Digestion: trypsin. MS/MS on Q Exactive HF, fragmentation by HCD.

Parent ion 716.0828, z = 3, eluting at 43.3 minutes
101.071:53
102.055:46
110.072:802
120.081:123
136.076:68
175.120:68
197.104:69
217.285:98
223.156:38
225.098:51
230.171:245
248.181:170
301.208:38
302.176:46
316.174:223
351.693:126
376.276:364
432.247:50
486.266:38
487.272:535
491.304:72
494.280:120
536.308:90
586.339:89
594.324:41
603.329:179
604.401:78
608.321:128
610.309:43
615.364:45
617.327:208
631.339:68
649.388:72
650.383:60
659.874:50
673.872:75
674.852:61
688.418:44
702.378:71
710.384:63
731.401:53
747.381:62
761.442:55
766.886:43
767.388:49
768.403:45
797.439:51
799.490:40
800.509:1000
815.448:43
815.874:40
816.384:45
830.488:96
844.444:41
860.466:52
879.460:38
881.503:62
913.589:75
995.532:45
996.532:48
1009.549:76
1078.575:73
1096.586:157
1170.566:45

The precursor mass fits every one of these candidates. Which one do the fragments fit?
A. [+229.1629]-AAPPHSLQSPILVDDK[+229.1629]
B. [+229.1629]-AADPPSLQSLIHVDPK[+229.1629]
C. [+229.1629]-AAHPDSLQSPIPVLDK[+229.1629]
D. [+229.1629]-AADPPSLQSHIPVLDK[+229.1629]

The answer is D, [+229.1629]-AADPPSLQSHIPVLDK[+229.1629]. A count of matched b and y ions gives 3 for A, 8 for B, 7 for C and 13 for D.

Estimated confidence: secure, 99%
Interpreted peaks:
| m/z | ion |
|---|---|
| 376.276 | y1+ |
| 491.304 | y2+ |
| 800.509 | y5+ |
| 913.589 | y6+ |
| 830.488 | y13++ |
| 301.208 | b1+ |
| 487.272 | b3+ |
| 768.403 | b6+ |
| 881.503 | b7+ |
| 1009.549 | b8+ |
| 1096.586 | b9+ |
| 617.327 | b10++ |
| 673.872 | b11++ |
| 1078.575 | b9-H2O+ |
| 608.321 | b10-H2O++ |
| 197.104 | int SH-CO |
| 225.098 | int SH |
| 101.071 | immonium Q |
| 110.072 | immonium H |
| 230.171 | cleaved tag |